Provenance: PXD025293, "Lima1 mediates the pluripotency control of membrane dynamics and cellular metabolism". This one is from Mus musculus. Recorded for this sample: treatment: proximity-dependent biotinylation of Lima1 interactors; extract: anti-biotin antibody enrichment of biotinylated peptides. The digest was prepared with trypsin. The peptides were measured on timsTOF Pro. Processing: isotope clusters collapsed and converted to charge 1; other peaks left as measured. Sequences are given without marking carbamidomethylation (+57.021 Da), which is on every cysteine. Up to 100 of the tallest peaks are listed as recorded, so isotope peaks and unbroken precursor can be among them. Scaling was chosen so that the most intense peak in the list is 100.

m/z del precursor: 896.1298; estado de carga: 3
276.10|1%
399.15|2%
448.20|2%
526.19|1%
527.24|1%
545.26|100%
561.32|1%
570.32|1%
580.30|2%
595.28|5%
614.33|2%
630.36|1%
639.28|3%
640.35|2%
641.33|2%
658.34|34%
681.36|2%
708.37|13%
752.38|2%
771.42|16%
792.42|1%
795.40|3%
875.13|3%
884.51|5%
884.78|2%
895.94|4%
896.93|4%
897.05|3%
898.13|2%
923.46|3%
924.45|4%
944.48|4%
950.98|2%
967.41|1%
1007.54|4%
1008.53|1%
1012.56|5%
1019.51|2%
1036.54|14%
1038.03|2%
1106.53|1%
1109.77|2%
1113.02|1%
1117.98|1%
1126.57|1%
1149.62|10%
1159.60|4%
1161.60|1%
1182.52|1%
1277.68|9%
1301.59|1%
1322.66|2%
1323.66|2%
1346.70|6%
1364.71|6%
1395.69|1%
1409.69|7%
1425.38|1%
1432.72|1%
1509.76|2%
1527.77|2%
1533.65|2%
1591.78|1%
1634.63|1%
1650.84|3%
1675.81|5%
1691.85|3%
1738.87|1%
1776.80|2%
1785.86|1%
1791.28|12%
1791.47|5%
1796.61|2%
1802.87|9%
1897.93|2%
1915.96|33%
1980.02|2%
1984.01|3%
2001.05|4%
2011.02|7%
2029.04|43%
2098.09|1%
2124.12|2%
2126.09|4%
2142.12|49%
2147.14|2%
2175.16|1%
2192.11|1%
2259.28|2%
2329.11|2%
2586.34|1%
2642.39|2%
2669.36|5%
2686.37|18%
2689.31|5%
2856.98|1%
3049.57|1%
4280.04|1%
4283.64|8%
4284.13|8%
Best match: SHQELISQLLQSYM[Oxidation]QLLLPGDEK
Match confidence: 99%
Formula: C118H192N30O39S
Calculated monoisotopic mass: 2685.3684 Da
Intensity explained: 75%
Bond coverage: 15 of 22
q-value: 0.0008
Protein: Phosphatidylinositide phosphatase SAC2 (Inpp5f, Q8CDA1)
Location: 594-616
Observed mass: 2685.368 Da
Residues the ladder does not order: S1-L5, G20-K23
Ion assignments: internal-M[Oxidation]Q at 276.10, internal-PGDE at 399.15, y4 at 448.20, internal-QSYM[Oxidation] at 526.19, y5-H2O at 527.24, y5 at 545.26, y10(2+) at 580.30, b5 at 595.28, y6 at 658.34, b6 at 708.37, y7 at 771.42, b7 at 795.40, y8 at 884.51, b8 at 923.46, b8 M+1 at 924.45, y9 at 1012.56, b9-NH3 at 1019.51, b9 at 1036.54, y18-NH3(2+) at 1038.03, b10 at 1149.62, y10 at 1159.60, b11 at 1277.68, y11 at 1322.66, y11 M+1 at 1323.66, b12-H2O at 1346.70, b12 at 1364.71, y12 at 1409.69, b13-H2O at 1509.76, b13 at 1527.77, y14 at 1650.84, b15-CH4SO at 1738.87, b15 at 1802.87, b16-H2O at 1897.93, b16 at 1915.96, a17 at 2001.05, b17-H2O at 2011.02, b17 at 2029.04, b18-H2O at 2124.12, b18 at 2142.12, p at 2686.37